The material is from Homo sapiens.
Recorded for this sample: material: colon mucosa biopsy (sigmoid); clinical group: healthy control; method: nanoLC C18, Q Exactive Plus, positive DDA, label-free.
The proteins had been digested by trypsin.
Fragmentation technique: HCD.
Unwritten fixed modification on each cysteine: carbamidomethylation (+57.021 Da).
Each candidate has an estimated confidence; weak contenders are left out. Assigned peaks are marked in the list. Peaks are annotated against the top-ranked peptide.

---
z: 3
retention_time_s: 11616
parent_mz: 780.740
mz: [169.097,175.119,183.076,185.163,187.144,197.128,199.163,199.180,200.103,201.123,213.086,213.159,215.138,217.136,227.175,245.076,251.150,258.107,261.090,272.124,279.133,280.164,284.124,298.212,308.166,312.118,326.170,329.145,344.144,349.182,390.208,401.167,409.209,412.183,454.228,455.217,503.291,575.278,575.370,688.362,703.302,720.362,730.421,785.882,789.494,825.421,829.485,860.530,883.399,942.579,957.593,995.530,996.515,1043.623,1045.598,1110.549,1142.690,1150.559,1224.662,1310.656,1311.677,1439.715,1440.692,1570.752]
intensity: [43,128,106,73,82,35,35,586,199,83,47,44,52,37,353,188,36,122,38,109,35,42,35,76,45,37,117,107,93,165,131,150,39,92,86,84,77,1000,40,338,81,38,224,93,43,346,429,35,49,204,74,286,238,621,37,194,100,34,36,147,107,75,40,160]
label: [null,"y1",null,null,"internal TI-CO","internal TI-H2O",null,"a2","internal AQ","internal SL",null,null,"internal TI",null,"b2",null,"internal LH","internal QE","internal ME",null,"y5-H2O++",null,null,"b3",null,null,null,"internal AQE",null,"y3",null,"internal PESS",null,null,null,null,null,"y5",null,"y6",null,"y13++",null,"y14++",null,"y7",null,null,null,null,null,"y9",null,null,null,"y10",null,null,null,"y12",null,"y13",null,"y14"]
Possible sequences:
  LIAQETIMESLDGLHLPESSR with an M+1 precursor	0.90
Modified residues: none | Chemical formula: C100H167N27O35S | Calculated mass: 2338.1839 Da | Explained intensity: 55% | Taxon: Homo sapiens | Neutral mass: 2339.198 Da (M+1 peak)